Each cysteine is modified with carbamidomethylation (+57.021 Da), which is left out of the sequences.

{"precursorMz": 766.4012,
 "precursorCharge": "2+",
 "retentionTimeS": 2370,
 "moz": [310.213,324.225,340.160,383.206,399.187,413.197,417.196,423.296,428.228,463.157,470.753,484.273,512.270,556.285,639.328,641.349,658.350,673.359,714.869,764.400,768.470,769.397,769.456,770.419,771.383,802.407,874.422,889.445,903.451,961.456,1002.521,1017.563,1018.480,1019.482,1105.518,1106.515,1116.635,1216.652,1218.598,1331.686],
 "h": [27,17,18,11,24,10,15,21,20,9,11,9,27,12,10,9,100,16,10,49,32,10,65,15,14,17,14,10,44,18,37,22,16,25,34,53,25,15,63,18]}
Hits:
* DTVTLVTEGNANIGK | 90%
Molecular formula: C64H110N18O25
Calculated mass: 1530.7890 Da
Share of listed intensity explained: 20%
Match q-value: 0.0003
Annotation: {"399.187": "b4-H2O", "417.196": "b4", "512.270": "b5-H2O", "673.359": "y7", "802.407": "y8", "903.451": "y9", "1002.521": "y10", "1216.652": "y12"}

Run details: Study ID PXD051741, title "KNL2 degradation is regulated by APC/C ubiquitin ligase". Organism of origin: Arabidopsis thaliana. Experimental condition: extract: IgG bead affinity purification, in-gel tryptic digest. For digestion, trypsin was used. Instrument: maXis.